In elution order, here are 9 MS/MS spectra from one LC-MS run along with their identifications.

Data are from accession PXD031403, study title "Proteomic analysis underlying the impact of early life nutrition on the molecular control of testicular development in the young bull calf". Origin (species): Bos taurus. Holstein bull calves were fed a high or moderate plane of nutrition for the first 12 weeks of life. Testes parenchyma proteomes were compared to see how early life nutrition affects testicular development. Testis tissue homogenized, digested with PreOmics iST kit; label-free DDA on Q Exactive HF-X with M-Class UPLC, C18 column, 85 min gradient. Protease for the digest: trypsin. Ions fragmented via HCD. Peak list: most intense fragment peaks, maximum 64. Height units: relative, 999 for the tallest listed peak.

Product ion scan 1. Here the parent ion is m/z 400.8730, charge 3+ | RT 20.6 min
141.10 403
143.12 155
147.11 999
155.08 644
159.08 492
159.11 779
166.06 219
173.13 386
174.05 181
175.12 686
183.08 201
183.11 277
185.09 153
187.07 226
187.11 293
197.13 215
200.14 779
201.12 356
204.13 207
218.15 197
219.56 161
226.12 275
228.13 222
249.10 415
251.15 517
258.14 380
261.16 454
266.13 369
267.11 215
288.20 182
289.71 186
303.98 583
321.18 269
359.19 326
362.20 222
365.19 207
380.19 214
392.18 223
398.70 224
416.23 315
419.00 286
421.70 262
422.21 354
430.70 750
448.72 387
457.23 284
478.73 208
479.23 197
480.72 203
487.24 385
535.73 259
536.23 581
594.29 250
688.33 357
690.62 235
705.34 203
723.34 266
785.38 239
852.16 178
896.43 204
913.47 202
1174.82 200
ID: NIIHETQM[Oxidation]AK
Posterior probability: 0.99
Next best: none close
Share of listed intensity explained: 25%
From protein: Tetratricopeptide repeat domain 17 (TTC17, A0A3Q1LXK3)
What each peak is: 147.11 [y1], 200.14 [a2], 201.12 [y2-NH3], 218.15 [y2], 228.13 [b2], 365.19 [y3], 380.19 [IHE internal], 398.70 [y7-CH4SO^2], 430.70 [y7^2], 478.73 [y8-NH3^2], 487.24 [y8^2], 594.29 [y5], 723.34 [y6]

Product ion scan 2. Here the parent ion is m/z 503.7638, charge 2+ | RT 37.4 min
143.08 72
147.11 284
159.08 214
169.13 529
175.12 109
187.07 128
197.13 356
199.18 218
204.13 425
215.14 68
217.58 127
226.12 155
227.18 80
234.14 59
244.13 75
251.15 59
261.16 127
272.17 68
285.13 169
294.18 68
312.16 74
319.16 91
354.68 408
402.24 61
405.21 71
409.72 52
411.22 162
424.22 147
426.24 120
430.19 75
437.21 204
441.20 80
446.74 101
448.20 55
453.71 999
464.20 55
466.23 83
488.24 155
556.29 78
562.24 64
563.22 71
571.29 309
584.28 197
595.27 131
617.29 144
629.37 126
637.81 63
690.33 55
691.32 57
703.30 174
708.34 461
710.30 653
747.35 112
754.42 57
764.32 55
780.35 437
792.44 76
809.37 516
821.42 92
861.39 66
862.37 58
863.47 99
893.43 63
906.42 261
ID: LLYESPER
Posterior probability: 0.90
Next best: none close
Share of listed intensity explained: 11%
From protein: Antigen peptide transporter 1 (TAP1, A6QPZ6)
What each peak is: 175.12 [y1], 199.18 [a2], 227.18 [b2], 488.24 [y4], 617.29 [y5], 780.35 [y6], 893.43 [y7]
Likely interfering peptide: VPVDEFDGK (2+, m/z 503.25): 147.11 [y1], 197.13 [b2], 204.13 [y2], 319.16 [y3], 411.22 [b4], 466.23 [y4], 595.27 [y5], 710.30 [y6], 809.37 [y7], 906.42 [y8]

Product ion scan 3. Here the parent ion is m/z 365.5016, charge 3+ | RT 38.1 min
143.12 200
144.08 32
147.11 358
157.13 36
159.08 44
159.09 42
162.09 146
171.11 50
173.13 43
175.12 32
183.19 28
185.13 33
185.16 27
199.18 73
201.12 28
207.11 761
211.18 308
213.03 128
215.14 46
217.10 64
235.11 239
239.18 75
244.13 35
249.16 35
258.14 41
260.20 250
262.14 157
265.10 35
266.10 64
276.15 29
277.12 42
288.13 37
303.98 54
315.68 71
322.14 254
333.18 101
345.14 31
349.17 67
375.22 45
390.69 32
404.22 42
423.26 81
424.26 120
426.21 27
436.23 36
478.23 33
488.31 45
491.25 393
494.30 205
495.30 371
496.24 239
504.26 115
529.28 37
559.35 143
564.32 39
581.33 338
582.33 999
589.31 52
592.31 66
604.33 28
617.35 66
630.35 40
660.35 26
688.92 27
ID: DQADHFSFK
Posterior probability: 0.90
Next best: none close
Share of listed intensity explained: 7%
From protein: Ral transcription factor IIIC subunit 1 (GTF3C1, E1BNY8)
What each peak is: 147.11 [y1], 333.18 [y5^2], 390.69 [y6^2], 426.21 [y7^2]

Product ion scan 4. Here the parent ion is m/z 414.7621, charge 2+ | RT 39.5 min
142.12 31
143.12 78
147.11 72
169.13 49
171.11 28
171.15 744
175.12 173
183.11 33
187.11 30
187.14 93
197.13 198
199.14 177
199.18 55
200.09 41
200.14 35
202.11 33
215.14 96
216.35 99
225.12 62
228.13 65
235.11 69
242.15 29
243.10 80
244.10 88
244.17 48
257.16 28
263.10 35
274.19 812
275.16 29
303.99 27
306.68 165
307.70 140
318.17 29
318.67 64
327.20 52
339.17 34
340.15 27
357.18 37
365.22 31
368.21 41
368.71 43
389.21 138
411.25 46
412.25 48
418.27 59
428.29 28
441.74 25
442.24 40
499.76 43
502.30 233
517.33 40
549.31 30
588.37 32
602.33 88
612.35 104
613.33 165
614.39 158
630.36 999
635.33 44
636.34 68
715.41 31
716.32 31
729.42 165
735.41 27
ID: LTPVLSAK
Posterior probability: 0.90
Next best: none close
Share of listed intensity explained: 13%
From protein: Transaldolase (TALDO1, Q2TBL6)
What each peak is: 147.11 [y1], 187.14 [a2], 197.13 [b2-H2O], 200.14 [y2-H2O], 215.14 [b2], 307.70 [y6^2], 418.27 [y4], 517.33 [y5], 614.39 [y6]
Likely interfering peptide: VVQLDVR (2+, m/z 414.75): 175.12 [y1], 199.14 [b2], 274.19 [y2], 327.20 [b3], 389.21 [y3], 502.30 [y4], 630.36 [y5], 729.42 [y6]

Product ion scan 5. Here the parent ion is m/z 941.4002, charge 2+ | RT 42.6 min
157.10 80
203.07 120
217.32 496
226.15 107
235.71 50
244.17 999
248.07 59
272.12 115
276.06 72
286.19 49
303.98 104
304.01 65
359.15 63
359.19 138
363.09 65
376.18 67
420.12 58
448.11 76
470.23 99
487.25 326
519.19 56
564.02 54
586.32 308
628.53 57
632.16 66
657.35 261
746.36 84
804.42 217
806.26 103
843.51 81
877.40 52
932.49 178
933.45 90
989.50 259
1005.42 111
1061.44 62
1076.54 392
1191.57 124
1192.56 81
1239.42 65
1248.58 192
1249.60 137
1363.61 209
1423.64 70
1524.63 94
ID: GVDSC[Carbamidomethyl]DGDSGGAFAVQDPK
Posterior probability: 0.99
Next best: none close
Share of listed intensity explained: 70%
From protein: Complement C1s subcomponent (C1S, Q0VCX1)
What each peak is: 157.10 [b2], 203.07 [DS internal], 226.15 [y2-H2O], 244.17 [y2], 248.07 [SC[Carbamidomethyl] internal], 272.12 [b3], 276.06 [C[Carbamidomethyl]D internal], 359.19 [y3], 363.09 [DSC[Carbamidomethyl] internal], 420.12 [SC[Carbamidomethyl]DG internal], 448.11 [C[Carbamidomethyl]DGD internal], 470.23 [y4-NH3], 487.25 [y4], 519.19 [b5], 586.32 [y5], 657.35 [y6], 804.42 [y7], 806.26 [b8], 932.49 [y9], 989.50 [y10], 1076.54 [y11], 1191.57 [y12], 1248.58 [y13], 1363.61 [y14]

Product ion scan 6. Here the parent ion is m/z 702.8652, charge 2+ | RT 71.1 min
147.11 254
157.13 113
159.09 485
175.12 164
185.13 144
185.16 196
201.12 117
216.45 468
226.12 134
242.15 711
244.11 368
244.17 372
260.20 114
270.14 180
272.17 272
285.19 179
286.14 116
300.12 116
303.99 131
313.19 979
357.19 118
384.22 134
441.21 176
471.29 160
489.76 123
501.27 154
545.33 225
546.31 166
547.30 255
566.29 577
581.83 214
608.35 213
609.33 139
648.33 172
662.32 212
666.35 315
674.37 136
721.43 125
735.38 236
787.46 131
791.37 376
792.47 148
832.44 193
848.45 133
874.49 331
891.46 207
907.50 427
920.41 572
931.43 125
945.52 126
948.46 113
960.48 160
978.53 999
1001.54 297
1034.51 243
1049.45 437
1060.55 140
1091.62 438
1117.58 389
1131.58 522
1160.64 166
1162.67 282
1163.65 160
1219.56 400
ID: SSLGEVDTVAGLEK
Posterior probability: 0.90
Next best: none close
Share of listed intensity explained: 7%
From protein: Phosphodiesterase 4D interacting protein (PDE4DIP, A0A3Q1LKW4)
What each peak is: 147.11 [y1], 270.14 [b3-H2O], 832.44 [y8], 1060.55 [y10], 1117.58 [y11]
Likely interfering peptide: GAIAIADAIHGGLPK (2+, m/z 702.40): 242.15 [b3], 244.17 [y2], 313.19 [b4], 471.29 [y5], 608.35 [y6], 721.43 [y7], 792.47 [y8], 907.50 [y9], 978.53 [y10], 1091.62 [y11], 1160.64 [b13]

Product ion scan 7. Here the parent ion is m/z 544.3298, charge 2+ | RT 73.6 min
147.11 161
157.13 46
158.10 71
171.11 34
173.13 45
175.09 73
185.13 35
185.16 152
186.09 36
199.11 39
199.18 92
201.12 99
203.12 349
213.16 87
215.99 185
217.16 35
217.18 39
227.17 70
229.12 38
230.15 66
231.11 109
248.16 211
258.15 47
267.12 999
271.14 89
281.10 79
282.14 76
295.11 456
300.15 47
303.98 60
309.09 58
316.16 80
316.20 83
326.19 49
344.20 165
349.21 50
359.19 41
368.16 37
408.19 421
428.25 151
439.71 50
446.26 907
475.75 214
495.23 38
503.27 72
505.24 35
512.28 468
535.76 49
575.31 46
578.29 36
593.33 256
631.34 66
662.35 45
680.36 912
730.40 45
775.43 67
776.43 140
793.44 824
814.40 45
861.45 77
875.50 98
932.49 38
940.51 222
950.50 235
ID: VLVSGFPAGLK
Posterior probability: 0.90
Next best: none close
Share of listed intensity explained: 6%
From protein: Interferon induced protein 35 (IFI35, F6PSX0)
What each peak is: 147.11 [y1], 185.16 [a2], 213.16 [b2], 776.43 [y8], 875.50 [y9]
Likely interfering peptide: M[Oxidation]FLSFPTTK (2+, m/z 544.28): 248.16 [y2], 295.11 [b2], 349.21 [y3], 408.19 [b3], 446.26 [y4], 495.23 [b4], 593.33 [y5], 680.36 [y6], 793.44 [y7], 940.51 [y8]

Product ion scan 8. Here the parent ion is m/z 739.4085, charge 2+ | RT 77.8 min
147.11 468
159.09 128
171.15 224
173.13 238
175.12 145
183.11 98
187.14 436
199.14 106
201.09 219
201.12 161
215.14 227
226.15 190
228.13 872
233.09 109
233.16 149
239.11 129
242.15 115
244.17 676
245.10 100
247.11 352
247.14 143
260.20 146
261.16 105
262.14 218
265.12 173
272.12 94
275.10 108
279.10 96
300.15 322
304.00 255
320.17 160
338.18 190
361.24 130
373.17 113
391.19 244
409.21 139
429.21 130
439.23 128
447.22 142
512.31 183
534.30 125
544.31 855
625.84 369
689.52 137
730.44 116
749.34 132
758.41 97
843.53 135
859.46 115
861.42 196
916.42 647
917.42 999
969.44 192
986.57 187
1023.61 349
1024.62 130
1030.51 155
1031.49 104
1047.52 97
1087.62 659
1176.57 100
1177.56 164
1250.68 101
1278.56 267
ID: INYPM[Oxidation]LQAAVTLK
Posterior probability: 0.99
Next best: none close
Share of listed intensity explained: 30%
From protein: Epoxide hydrolase 2 (EPHX2, F6QS88)
What each peak is: 147.11 [y1], 228.13 [b2], 242.15 [AAV internal], 260.20 [y2], 361.24 [y3], 391.19 [b3], 512.31 [y10-CH4SO^2], 544.31 [y10^2], 625.84 [y11^2], 730.44 [y7], 843.53 [y8], 1087.62 [y10], 1250.68 [y11]

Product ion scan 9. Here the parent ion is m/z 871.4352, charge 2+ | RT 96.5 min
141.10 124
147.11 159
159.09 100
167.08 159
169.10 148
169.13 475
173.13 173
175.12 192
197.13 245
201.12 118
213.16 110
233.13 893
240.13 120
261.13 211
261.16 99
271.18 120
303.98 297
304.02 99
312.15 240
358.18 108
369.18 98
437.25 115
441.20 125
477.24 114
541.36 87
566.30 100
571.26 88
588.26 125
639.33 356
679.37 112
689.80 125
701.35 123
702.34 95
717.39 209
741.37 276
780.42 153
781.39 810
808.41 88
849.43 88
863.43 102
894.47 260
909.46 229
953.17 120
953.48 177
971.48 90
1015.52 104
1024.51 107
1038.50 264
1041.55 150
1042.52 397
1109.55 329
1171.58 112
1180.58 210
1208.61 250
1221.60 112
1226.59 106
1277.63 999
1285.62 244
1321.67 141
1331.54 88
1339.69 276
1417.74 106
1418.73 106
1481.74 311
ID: M[Oxidation]LPVDEFLPIM[Oxidation]YNK
Posterior probability: 0.99
Next best: none close
Share of listed intensity explained: 35%
From protein: Collagen beta(1-O)galactosyltransferase 2 (COLGALT2, F1N0V8)
What each peak is: 147.11 [y1], 197.13 [b2-CH4SO], 233.13 [a2], 261.13 [b2], 261.16 [y2], 312.15 [PVD internal], 358.18 [b3], 441.20 [PVDE internal], 571.26 [y4], 701.35 [PVDEFL internal], 741.37 [y12^2], 781.39 [y6], 894.47 [y7], 1024.51 [y8-NH3], 1041.55 [y8], 1285.62 [y10], 1417.74 [y12-CH4SO], 1481.74 [y12]